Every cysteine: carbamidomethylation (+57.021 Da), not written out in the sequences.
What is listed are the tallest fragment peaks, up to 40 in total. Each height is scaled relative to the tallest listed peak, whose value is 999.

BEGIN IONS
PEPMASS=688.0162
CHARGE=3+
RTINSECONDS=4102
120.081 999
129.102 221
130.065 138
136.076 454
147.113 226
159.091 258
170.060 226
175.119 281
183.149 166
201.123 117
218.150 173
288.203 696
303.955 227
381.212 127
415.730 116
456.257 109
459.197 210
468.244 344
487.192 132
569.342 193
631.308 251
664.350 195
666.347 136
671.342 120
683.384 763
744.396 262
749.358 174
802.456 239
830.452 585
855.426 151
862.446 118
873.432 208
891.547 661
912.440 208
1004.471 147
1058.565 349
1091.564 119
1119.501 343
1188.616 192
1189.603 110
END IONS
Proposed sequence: RIEGLNFLDMELYSYAK
Match probability: 0.99
PTMs: none | Formula: C94H144N22O28S | Monoisotopic mass: 2061.0241 Da | Mass error: +1.3 ppm | Matched intensity: 60% | Cleavages seen: 13 of 16 | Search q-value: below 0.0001 | Protein's organism: Homo sapiens
Interpreted peaks:
ion	m/z
F immonium	120.081
y1-H2O	129.102
Y immonium	136.076
y1	147.113
y2-NH3	201.123
y2	218.150
y3	381.212
b7 2+	415.730
b4	456.257
y4	468.244
b5	569.342
y5	631.308
b6	683.384
y6	744.396
a7	802.456
b7	830.452
y7-H2O	855.426
y7	873.432
y8	1004.471
b9	1058.565
y9	1119.501
b10	1189.603

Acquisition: This sample is of Homo sapiens origin. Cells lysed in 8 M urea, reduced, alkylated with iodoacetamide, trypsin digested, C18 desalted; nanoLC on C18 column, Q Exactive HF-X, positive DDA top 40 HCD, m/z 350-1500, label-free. Digestion of the proteins employed trypsin. Fragmentation method: HCD.